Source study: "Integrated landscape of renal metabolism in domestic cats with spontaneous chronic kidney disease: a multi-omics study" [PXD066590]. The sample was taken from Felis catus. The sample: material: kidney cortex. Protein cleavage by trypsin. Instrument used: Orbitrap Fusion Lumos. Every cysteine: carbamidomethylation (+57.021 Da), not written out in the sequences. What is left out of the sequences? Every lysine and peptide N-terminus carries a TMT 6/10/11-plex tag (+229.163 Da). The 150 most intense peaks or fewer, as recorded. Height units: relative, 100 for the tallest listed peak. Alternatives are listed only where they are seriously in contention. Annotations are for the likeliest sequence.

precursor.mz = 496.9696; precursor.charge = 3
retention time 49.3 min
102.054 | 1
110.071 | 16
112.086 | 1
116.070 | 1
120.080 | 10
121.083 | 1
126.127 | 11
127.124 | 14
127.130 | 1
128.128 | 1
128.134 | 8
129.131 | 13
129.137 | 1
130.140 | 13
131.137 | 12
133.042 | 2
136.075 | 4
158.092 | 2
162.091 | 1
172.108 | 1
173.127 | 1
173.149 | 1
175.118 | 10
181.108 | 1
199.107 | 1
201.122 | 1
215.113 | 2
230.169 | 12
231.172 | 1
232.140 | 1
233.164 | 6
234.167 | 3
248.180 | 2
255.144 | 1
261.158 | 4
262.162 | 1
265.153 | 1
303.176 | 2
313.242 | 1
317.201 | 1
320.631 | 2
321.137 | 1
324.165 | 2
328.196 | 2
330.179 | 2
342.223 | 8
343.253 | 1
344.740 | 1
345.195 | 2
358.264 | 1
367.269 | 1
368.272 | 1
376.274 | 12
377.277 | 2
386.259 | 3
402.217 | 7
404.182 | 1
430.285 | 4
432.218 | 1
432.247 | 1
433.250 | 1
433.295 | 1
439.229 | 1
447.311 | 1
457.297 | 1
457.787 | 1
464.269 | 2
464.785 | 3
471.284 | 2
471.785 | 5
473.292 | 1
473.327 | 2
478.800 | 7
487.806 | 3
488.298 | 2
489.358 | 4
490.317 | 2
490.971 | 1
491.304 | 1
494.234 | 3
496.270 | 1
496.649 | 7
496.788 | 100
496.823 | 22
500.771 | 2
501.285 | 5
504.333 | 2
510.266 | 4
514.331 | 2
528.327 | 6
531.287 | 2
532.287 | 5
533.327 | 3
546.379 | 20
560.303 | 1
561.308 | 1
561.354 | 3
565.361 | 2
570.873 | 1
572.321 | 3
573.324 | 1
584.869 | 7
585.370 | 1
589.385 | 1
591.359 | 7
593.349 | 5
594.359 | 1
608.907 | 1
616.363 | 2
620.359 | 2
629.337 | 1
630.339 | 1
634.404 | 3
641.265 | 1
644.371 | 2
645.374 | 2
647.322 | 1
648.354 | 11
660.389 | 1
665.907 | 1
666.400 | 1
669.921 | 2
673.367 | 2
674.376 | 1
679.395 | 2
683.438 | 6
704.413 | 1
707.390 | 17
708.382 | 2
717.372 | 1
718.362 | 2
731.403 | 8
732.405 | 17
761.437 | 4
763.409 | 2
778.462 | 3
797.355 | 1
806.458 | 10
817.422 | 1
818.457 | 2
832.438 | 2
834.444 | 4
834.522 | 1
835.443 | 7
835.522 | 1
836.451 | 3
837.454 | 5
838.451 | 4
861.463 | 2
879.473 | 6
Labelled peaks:
y1: 376.27
y2: 489.36
y3: 546.38
y4: 683.44
y4++: 342.22
b1: 317.20
b2: 430.29
b3: 593.35
b4: 707.39
b5: 806.46
b7++: 500.77
y1-H2O: 358.26
a4: 679.40
a5: 778.46
imm. H: 110.07
imm. Y: 136.08
tag ion: 230.17
reporter ion: 126.13
reporter ion: 127.12
reporter ion: 127.13
reporter ion: 128.13
reporter ion: 128.13
reporter ion: 129.13
reporter ion: 129.14
reporter ion: 130.14
reporter ion: 131.14
tag ion iso1: 231.17
y1 iso1: 377.28
Interpretation: SLYNVHGLK
Match confidence: 0.99
Modifications: only the fixed ones | Chemical formula: C63[13C]8H115N15[15N]2O17 | Bonds covered: 8 of 8 | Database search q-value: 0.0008 | Protein match: Aspartate beta-hydroxylase (ASPH, A0ABI7WJA8) | Protein's organism: Felis catus | Precursor neutral mass: 1487.887 Da | Stretches of unproven order: none